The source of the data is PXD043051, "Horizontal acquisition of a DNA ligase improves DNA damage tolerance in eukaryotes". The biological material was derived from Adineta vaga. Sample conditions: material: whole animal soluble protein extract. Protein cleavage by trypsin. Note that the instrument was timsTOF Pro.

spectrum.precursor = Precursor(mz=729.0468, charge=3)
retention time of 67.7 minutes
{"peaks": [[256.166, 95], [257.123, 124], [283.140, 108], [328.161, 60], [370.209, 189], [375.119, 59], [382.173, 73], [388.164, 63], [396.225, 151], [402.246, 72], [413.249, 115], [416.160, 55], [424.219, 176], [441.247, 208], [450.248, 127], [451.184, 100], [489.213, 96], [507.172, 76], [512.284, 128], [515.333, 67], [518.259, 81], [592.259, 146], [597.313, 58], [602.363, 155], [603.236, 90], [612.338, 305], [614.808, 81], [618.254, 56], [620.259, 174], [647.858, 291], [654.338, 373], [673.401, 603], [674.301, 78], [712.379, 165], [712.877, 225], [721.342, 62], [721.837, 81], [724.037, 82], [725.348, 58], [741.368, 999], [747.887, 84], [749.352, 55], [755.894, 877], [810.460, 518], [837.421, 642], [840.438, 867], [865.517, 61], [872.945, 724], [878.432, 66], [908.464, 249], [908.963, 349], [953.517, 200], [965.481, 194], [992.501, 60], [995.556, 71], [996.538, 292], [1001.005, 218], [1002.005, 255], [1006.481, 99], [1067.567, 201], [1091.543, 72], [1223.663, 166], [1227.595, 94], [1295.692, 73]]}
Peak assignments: b3 256.166 | internal-ANA 257.123 | internal-ANAA 328.161 | b4 370.209 | y3 402.246 | a5 413.249 | b5-NH3 424.219 | b5 441.247 | internal-FSES 451.184 | b6 512.284 | y4 515.333 | y5 602.363 | y11^2+ 612.338 | y6 673.401 | y7 810.460 | y15^2+ 837.421 | y16^2+ 872.945 | y17^2+ 908.464 | y17^2+ iso1 908.963 | y18^2+ 965.481 | y8 996.538 | y19^2+ 1001.005 | y11 1223.663
Peptide: ALANAAFSESGGLWHASLINR
Chance of being right: 99%
Alternatives: none
PTMs: none | Calculated mass: 2184.1076 Da | Mass error: +5.0 ppm | Share of listed intensity explained: 45% | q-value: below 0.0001